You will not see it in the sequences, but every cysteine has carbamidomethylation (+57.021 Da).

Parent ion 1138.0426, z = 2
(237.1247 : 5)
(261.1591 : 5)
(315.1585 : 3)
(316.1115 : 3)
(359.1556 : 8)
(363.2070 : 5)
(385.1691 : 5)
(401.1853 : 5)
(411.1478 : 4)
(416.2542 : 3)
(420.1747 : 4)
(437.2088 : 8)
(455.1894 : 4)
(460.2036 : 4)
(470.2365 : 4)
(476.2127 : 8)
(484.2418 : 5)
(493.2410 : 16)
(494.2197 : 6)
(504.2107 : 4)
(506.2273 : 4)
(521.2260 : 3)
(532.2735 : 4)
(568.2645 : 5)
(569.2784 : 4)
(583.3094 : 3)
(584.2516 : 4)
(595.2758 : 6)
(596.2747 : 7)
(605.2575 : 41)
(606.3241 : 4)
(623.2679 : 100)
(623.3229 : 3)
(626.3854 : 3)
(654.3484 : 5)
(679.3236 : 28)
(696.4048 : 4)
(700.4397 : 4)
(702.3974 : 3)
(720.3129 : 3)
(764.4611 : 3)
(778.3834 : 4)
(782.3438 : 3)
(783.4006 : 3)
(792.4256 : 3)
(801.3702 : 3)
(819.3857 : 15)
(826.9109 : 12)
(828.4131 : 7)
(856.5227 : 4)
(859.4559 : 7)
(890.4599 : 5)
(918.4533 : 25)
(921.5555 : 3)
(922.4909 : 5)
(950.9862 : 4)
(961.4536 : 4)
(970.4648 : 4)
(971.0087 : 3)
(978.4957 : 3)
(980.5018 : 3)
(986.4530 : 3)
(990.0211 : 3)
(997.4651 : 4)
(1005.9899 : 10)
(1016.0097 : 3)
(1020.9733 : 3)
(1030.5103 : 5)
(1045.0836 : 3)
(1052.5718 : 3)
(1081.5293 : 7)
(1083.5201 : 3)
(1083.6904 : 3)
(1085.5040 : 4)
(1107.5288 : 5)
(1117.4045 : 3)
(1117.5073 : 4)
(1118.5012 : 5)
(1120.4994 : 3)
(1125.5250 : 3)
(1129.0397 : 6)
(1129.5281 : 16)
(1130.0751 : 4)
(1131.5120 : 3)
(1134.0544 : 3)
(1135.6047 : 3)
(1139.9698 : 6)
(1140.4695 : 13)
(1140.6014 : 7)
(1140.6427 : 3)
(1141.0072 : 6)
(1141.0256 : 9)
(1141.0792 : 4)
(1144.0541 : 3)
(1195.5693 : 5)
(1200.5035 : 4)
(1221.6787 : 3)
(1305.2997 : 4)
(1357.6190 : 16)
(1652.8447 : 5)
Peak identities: y2+ 261.1591, y4+ 493.2410, y5+ 679.3236, y7+ 978.4957, y10+ 1357.6190, y12++ 778.3834, y13+ 1652.8447, y13++ 826.9109, y16++ 970.4648, y17++ 1005.9899, b4+ 437.2088, b5+ 494.2197, b6+ 623.2679, b7+ 720.3129, b8+ 819.3857, b9+ 918.4533, b10+ 1081.5293, y7-NH3+ 961.4536, y17-NH3++ 997.4651, b5-H2O+ 476.2127, b6-H2O+ 605.2575, b8-H2O+ 801.3702, a2+ 237.1247, a6+ 595.2758, a9+ 890.4599, p-H2O++ 1129.0397, p-NH3++ 1129.5281, int(ATGE) 359.1556, int(TGEP) 385.1691
Sequence: TYATGEPVVYTDWIWMTNK [0.99]
Modifications: none
Chemical formula: C106H151N23O31S
Calculated mass: 2274.0667 Da
Intensity explained: 56%
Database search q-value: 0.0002
Protein: Aminoglycoside phosphotransferase domain-containing protein (EDS130_LOCUS16632, A0A815NYD9)
Precursor neutral mass: 2274.071 Da
Specificity: one end was not made by the enzyme
Order taken from the database: T1-Y2, T11-D12, W13-I14, M16-T17, N18-K19

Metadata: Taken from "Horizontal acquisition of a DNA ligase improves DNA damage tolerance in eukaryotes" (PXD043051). The sample under study is from Adineta vaga. Recorded for this sample: material: whole animal soluble protein extract. Proteolysis was carried out with trypsin. Note that the instrument was timsTOF Pro.